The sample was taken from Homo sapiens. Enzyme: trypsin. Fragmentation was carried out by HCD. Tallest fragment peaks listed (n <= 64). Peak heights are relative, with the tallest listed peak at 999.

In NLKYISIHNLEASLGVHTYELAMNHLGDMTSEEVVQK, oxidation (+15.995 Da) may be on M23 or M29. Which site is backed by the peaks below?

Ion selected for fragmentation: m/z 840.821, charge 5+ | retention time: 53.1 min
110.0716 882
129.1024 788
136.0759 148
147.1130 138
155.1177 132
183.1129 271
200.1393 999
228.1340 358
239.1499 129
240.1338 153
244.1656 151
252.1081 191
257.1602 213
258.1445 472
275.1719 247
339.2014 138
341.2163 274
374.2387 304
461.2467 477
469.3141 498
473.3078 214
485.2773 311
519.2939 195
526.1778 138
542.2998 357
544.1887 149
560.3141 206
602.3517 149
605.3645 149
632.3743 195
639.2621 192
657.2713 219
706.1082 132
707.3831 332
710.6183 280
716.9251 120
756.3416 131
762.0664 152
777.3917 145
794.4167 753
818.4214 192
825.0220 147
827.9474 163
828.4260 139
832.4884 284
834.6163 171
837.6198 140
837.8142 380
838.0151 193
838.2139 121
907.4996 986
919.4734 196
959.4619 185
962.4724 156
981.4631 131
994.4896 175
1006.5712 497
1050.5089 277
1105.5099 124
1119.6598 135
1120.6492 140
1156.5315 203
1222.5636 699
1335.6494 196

The position is M23, as in NLKYISIHNLEASLGVHTYELAM(+15.99)NHLGDMTSEEVVQK. The assignment to M23 agrees with y(9) at 1050.5089, y(11) at 1222.5636 and y(12) at 1335.6494, while the assignment to M29 does not.

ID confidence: 99%
Marked peaks: y(1) at 147.1130, y(2) at 275.1719, y(3) at 374.2387, y(4) at 473.3078, y(5) at 602.3517, y(7) at 818.4214, y(8) at 919.4734, y(9) at 1050.5089, y(11) at 1222.5636, y(12) at 1335.6494, y(17)++ at 959.4619, y(19)++ at 1105.5099, b(2) at 228.1340, b(4) at 519.2939, b(5) at 632.3743, b(7) at 832.4884, b(8)++ at 485.2773, b(9)++ at 542.2998, y(1)-H2O at 129.1024, y(2)-H2O at 257.1602, y(2)-NH3 at 258.1445, b(3)-NH3 at 339.2014, a(2) at 200.1393, int HN at 252.1081, imm H at 110.0716, imm Y at 136.0759